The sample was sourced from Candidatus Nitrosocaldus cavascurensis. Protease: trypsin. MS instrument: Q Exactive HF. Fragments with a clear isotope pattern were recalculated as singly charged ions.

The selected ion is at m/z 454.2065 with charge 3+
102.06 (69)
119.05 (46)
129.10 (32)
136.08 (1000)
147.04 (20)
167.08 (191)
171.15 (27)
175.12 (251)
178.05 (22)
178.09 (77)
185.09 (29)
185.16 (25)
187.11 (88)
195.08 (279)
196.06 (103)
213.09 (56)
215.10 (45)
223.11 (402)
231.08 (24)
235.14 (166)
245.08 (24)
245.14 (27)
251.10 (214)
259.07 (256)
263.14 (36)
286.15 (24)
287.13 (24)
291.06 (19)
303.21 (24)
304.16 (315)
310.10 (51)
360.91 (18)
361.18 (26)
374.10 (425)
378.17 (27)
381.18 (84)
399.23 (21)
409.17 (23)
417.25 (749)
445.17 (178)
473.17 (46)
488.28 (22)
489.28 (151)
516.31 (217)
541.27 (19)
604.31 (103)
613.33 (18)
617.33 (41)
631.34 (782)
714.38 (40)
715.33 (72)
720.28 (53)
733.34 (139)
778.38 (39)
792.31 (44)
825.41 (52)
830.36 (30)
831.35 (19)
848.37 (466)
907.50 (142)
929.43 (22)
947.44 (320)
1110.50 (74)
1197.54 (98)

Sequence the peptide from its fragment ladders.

Precursor (3+) at m/z 454.2065: neutral mass 1359.598 Da.

y ladder, read from the C-terminal end, beginning with water plus a proton (19.018):
y2 303.21: +284.19 = a gap consistent with K + R
y 489.28: +186.07 = a gap consistent with W, or A + D, or E + G
y 604.31: +115.03 = D
y 733.34: +129.03 = E
y 848.37: +115.03 = D
y 947.44: +99.07 = V
y 1110.50: +163.06 = Y
y 1197.54: +87.04 = S
From the end of the y ladder to the whole peptide (MH+): 163.06 = Y

From these steps alone: YSYVDED<186.07><284.19>.

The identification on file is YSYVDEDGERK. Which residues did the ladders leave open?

186.07 Da is GE, whose residues add up to 186.064.
284.19 Da is RK, whose residues add up to 284.196.
Peptide mass: 1359.594 Da (calculated).

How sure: 0.99
Peak labels: 102.06 -> imm(E) | 129.10 -> y1-H2O | 136.08 -> imm(Y) | 223.11 -> a2 | 245.14 -> y4++ | 251.10 -> b2 | 303.21 -> y2 | 378.17 -> internal YVD | 489.28 -> y4 | 604.31 -> y5 | 715.33 -> y6-H2O | 733.34 -> y6 | 830.36 -> y7-H2O | 831.35 -> y7-NH3 | 848.37 -> y7 | 929.43 -> y8-H2O | 947.44 -> y8 | 1110.50 -> y9 | 1197.54 -> y10